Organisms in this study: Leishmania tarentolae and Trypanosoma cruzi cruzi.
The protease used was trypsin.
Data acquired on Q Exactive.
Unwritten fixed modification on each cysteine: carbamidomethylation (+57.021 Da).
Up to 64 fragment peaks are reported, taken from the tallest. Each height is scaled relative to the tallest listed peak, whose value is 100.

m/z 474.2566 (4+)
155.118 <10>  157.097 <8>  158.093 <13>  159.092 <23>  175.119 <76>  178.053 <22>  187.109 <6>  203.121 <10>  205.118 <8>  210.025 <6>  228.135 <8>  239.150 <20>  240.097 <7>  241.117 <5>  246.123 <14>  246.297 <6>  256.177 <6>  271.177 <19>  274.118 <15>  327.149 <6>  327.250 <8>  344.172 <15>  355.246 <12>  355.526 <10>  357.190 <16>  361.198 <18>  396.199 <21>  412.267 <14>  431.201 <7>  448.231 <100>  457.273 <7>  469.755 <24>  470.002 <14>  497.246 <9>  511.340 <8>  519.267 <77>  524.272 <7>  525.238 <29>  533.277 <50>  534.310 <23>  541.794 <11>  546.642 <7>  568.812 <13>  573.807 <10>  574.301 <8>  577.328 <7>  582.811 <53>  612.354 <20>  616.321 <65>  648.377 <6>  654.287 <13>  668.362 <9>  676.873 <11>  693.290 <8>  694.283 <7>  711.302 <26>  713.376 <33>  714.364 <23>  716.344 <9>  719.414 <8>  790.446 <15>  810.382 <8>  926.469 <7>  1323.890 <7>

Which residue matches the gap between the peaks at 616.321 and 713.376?
The spacing of 97.055 matches proline (P), whose residue mass is 97.053.

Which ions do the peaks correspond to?
157.097	int. GV
158.093	y1-NH3
159.092	immonium W
175.119	y1
240.097	b2-NH3
246.123	int. SW-CO
256.177	int. VR
274.118	int. SW
327.149	b5-H2O^2
344.172	y2-NH3
355.246	int. VVR
357.190	y6^2
361.198	y2
396.199	b3-NH3
412.267	int. GVVR
431.201	y3-NH3
448.231	y3
469.755	parent-H2O^4
470.002	parent-NH3^4
519.267	y4
525.238	b4-NH3
533.277	b9-NH3^2
534.310	y9^2
541.794	b9^2
546.642	y14^3
582.811	b10-NH3^2
612.354	y11^2
616.321	y5
654.287	b5-NH3
668.362	y12-NH3^2
676.873	y12^2
711.302	b6-NH3
713.376	y6
810.382	b7-NH3
926.469	b8

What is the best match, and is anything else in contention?
- QQREEGVVRVPPASWR 99%

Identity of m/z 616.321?
The m/z 616.321 peak is y5, meaning the last 5 residues (PASWR), charge 1+.

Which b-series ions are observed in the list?
b8 and b9.

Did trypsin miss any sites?
2: after R3 and R9.